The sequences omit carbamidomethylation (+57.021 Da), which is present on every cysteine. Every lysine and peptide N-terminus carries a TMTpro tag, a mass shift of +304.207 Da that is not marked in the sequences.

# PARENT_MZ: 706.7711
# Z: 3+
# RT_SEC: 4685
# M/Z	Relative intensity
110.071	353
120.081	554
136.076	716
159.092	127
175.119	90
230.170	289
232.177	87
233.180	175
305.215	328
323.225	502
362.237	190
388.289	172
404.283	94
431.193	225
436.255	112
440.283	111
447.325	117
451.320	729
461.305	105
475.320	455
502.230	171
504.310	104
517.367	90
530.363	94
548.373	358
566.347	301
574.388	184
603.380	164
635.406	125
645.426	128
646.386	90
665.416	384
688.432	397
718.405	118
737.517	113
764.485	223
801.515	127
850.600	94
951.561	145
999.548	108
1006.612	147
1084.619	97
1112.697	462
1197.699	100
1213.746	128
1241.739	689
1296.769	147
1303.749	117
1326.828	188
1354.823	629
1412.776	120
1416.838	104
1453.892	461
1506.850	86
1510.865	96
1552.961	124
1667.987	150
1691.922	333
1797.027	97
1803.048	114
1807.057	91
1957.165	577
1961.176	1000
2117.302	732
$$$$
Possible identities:
#1 KLFDELVVDK - firm, 99%
Calculated mass: 2117.2918 Da
Mass error: -0.1 ppm
Bonds covered: 8 of 9
Precursor neutral mass: 2117.291 Da
Order not shown by the fragments: F3-D4
Fragment matches: y1+ (451.320); y2+ (566.347); y3+ (665.416); y4+ (764.485); y6+ (1006.612); b1+ (737.517); b2+ (850.600); b4+ (1112.697); b5+ (1241.739); b6+ (1354.823); b7+ (1453.892); b8+ (1552.961); b9+ (1667.987); a5+ (1213.746); a6+ (1326.828); Imm-F (120.081); whole tag (305.215)

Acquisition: This sample is of Rattus norvegicus origin. Recorded for this sample: material: hippocampus; time: aged (70 weeks old at start); tmt mix: ethanol gavage and water gavage rats; fraction: 12. The digesting enzyme was trypsin. Instrument used: Q Exactive HF.